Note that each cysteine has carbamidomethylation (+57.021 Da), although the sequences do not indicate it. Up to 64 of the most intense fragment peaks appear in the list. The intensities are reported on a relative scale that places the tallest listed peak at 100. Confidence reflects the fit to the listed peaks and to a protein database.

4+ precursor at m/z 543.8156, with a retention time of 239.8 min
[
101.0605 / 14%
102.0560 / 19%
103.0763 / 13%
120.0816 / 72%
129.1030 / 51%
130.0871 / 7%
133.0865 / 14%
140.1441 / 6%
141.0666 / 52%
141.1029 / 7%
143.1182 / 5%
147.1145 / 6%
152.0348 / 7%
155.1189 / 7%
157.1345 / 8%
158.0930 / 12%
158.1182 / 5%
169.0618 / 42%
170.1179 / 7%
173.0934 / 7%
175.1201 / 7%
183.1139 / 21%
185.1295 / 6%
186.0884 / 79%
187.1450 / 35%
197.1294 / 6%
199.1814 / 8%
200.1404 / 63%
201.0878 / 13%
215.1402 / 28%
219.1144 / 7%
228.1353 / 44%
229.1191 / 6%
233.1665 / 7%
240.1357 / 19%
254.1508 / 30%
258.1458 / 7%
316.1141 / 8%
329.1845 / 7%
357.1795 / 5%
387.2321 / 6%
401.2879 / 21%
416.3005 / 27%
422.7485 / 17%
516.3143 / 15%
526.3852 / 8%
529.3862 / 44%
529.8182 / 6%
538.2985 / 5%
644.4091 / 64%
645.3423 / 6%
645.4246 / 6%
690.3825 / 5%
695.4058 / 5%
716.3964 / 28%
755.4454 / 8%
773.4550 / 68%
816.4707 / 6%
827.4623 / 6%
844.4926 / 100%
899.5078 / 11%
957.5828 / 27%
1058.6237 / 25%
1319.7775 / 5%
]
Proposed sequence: ANINIEKAFLTLAEDILRK (confidence 99%)
Chemical formula: C98H166N26O29 | Calculated mass: 2171.2314 Da | Matched intensity: 75% | Backbone bonds with an ion: 10 of 18
Annotation:
[
101.0605 / 14% [?]
102.0560 / 19% [imm E]
103.0763 / 13% [?]
120.0816 / 72% [imm F]
129.1030 / 51% [y1-H2O]
130.0871 / 7% [y1-NH3]
133.0865 / 14% [?]
140.1441 / 6% [?]
141.0666 / 52% [?]
141.1029 / 7% [?]
143.1182 / 5% [?]
147.1145 / 6% [y1]
152.0348 / 7% [?]
155.1189 / 7% [?]
157.1345 / 8% [int(LA-CO)]
158.0930 / 12% [a2]
158.1182 / 5% [?]
169.0618 / 42% [b2-NH3]
170.1179 / 7% [?]
173.0934 / 7% [int(AE-CO)]
175.1201 / 7% [?]
183.1139 / 21% [?]
185.1295 / 6% [int(LA)]
186.0884 / 79% [b2]
187.1450 / 35% [int(LT-CO)]
197.1294 / 6% [int(LT-H2O)]
199.1814 / 8% [?]
200.1404 / 63% [y3-NH3++]
201.0878 / 13% [int(AE)]
215.1402 / 28% [int(LT)]
219.1144 / 7% [int(AF)]
228.1353 / 44% [int(NI)]
229.1191 / 6% [int(DI)]
233.1665 / 7% [?]
240.1357 / 19% [int(EK-H2O)]
254.1508 / 30% [?]
258.1458 / 7% [int(EK)]
316.1141 / 8% [int(AED)]
329.1845 / 7% [int(EKA)]
357.1795 / 5% [int(NIE)]
387.2321 / 6% [y6++]
401.2879 / 21% [?]
416.3005 / 27% [y3]
422.7485 / 17% [y7++]
516.3143 / 15% [?]
526.3852 / 8% [?]
529.3862 / 44% [y4]
529.8182 / 6% [y9++]
538.2985 / 5% [?]
644.4091 / 64% [y5]
645.3423 / 6% [?]
645.4246 / 6% [?]
690.3825 / 5% [?]
695.4058 / 5% [y12++]
716.3964 / 28% [?]
755.4454 / 8% [y6-H2O]
773.4550 / 68% [y6]
816.4707 / 6% [?]
827.4623 / 6% [y7-NH3]
844.4926 / 100% [y7]
899.5078 / 11% [?]
957.5828 / 27% [y8]
1058.6237 / 25% [y9]
1319.7775 / 5% [?]
]

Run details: Species of origin: Homo sapiens. Recorded for this sample: material: peripheral blood mononuclear cells; treatment: inflammatory stimulation; extract: cytoplasmic protein fraction; method: Q Exactive, shotgun LC-MS/MS. Peptides were produced with trypsin as the protease. Fragmentation mode: HCD.